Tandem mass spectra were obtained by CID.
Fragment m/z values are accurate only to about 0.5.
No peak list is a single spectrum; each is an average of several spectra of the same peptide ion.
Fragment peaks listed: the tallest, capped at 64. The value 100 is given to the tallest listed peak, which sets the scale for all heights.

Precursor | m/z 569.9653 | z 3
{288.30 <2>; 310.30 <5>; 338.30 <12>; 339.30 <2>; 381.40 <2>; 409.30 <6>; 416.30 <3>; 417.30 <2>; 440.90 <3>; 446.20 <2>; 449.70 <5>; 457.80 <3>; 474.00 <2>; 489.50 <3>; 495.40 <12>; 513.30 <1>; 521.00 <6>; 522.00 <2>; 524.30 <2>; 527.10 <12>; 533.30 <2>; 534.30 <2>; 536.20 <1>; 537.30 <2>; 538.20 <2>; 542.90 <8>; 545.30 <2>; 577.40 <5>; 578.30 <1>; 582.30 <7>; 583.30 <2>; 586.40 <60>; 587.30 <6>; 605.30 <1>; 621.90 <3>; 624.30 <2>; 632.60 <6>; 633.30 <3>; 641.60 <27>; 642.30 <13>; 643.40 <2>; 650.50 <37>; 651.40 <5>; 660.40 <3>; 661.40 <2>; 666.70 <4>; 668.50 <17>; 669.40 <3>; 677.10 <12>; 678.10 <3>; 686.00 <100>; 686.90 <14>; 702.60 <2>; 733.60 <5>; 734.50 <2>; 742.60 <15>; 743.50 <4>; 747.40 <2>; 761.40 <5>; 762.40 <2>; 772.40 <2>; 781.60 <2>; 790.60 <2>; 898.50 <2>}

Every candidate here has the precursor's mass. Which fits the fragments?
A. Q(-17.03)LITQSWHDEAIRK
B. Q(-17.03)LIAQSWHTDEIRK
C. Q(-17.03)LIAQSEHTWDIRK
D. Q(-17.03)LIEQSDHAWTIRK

B - Q(-17.03)LIAQSWHTDEIRK. The counts of b and y ions that match are 6 for A, 20 for B, 12 for C and 6 for D.

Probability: 0.99
Peak identities: 416.30 [y3], 545.30 [y4], 660.40 [y5], 761.40 [y6], 898.50 [y7], 542.90 [y8++], 586.40 [y9++], 650.50 [y10++], 686.00 [y11++], 742.60 [y12++], 495.40 [y12+++], 338.30 [b3], 409.30 [b4], 537.30 [b5], 624.30 [b6], 582.30 [b10++], 781.60 [b13++], 642.30 [y5-H2O], 641.60 [y10-H2O++], 677.10 [y11-H2O++], 310.30 [a3], 661.40 [y5 M+1], 762.40 [y6 M+1]